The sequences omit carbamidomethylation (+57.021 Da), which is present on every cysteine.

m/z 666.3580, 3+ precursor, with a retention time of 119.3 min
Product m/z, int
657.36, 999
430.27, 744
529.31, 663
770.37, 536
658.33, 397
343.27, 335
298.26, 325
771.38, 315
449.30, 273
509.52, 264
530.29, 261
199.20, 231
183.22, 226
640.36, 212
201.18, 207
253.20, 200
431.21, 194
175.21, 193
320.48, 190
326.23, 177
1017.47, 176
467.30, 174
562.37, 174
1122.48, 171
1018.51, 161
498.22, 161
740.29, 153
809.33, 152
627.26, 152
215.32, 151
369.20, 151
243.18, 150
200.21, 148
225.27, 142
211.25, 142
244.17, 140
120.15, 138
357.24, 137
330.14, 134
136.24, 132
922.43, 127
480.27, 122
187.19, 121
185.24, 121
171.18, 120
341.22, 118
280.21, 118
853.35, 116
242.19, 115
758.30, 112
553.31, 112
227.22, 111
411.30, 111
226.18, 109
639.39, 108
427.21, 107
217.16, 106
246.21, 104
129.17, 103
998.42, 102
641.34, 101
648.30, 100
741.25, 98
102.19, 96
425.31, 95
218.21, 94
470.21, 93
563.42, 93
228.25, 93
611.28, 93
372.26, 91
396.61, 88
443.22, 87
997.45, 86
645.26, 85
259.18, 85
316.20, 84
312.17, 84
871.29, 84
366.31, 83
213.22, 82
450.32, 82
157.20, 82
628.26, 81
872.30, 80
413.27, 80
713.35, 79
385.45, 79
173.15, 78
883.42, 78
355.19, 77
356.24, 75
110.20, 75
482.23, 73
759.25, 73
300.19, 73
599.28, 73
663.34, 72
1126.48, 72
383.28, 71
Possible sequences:
  ESVAEELLENLLQVSPAR 99%
PTMs: none
Molecular formula: C86H145N23O31
Precursor error: +2.2 ppm
Explained intensity: 41%
Bond coverage: 12 of 17
Observed mass: 1996.052 Da
Order taken from the database: E1-S2, A4-E6, L8-N10
What each peak is:
ion	m/z
y1	175.21
b2	217.16
y2	246.21
b3	316.20
y3-NH3	326.23
y3	343.27
b4-H2O	369.20
y4-NH3	413.27
y4	430.27
y4 M+1	431.21
b5-H2O	498.22
y5	529.31
y5 M+1	530.29
b6-H2O	627.26
b6-H2O M+1	628.26
y6-H2O	639.39
y6-NH3	640.36
y6-NH3 M+1	641.34
b6	645.26
y6	657.36
y6 M+1	658.33
b7	758.30
y7	770.37
y7 M+1	771.38
y8	883.42

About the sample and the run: Sample source (organism): Salmonella phage SPN3US. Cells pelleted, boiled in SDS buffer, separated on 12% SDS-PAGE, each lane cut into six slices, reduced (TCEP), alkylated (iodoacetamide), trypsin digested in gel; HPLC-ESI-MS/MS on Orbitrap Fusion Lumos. Sample details: material: cells; medium: M9CA medium with glucose. Proteins were cut into peptides with trypsin. MS used: Orbitrap Fusion Lumos. The fragment scans are low resolution (about ±0.5 m/z).